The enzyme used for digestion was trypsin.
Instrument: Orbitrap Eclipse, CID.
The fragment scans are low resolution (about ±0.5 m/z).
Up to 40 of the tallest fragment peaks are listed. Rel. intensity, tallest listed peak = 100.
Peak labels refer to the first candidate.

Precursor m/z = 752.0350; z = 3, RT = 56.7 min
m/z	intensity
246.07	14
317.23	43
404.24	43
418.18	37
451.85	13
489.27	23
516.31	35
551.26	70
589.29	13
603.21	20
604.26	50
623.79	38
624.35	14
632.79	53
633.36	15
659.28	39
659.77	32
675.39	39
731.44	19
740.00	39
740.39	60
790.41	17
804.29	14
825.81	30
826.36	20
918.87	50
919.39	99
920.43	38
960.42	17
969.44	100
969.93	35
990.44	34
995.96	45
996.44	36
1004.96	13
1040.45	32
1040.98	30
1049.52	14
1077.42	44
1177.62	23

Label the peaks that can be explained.
- y2, 246.07
- y3, 317.23
- y4, 418.18
- y5, 489.27
- y6, 604.26
- y7, 675.39
- y9, 919.39
- y10, 990.44
- y11, 1077.42
- y12^2, 603.21
- b1, 404.24
- b2, 551.26
- b8, 1049.52
- b9, 1177.62
- b9^2, 589.29
- b10^2, 632.79
- b13^2, 790.41
- b14^2, 825.81
- b16^2, 918.87
- b17^2, 969.44
- b18^2, 1004.96
- b19^2, 1040.45
- b10-18^2, 623.79
- b17-18^2, 960.42
- b18-18^2, 995.96
- y8 or y17^2, 804.29

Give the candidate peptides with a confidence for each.
(tmtpro)-VFPGGGTEQSADEADATAAR - 99%

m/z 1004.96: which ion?
The ion b18^2 accounts for m/z 1004.96: the first 18 residues (VFPGGGTEQSADEADATA), charge 2+.

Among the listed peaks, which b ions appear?
b1, b2, b8, b9, b10, b13, b14, b16, b17, b18 and b19.

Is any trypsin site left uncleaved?
None were missed.